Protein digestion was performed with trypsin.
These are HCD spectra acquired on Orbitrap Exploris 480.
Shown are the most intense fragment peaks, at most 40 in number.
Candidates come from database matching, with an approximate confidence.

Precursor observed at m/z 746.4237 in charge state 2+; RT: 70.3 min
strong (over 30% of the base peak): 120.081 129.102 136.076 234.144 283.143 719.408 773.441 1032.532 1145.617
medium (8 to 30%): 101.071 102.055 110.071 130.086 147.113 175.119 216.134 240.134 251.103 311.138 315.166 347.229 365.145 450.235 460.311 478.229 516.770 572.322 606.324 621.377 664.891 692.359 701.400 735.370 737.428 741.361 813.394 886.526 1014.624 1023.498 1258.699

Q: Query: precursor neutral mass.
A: That works out to 1490.833 Da: (m/z − 1.00728) × 2.

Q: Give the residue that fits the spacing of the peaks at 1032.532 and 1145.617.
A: Gap of 113.085 observed, consistent with residue mass 113.084 for leucine or isoleucine (L/I).

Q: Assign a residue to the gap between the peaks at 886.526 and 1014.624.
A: The spacing of 128.098 matches lysine (K), whose residue mass is 128.095.

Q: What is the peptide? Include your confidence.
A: YSGGIKLPTDIISK [99%]

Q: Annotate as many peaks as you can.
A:
m/z 129.102: y1-H2O
m/z 130.086: y1-NH3
m/z 136.076: imm(Y)
m/z 147.113: y1
m/z 216.134: y2-H2O
m/z 234.144: y2
m/z 251.103: b2
m/z 315.166: internal-SGGI
m/z 347.229: y3
m/z 365.145: b4
m/z 450.235: a5
m/z 460.311: y4
m/z 478.229: b5
m/z 516.770: b10^2
m/z 606.324: b6
m/z 621.377: y12^2
m/z 664.891: y13^2
m/z 701.400: b7-H2O
m/z 719.408: b7
m/z 737.428: precursor-H2O^2
m/z 773.441: y7
m/z 886.526: y8
m/z 1014.624: y9
m/z 1032.532: b10
m/z 1145.617: b11
m/z 1258.699: b12

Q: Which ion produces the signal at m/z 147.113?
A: The peak at m/z 147.113 belongs to y1, i.e. the last residue (K), charge 1+.

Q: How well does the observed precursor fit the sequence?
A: The error is -1.1 ppm relative to the theoretical m/z of 746.4245.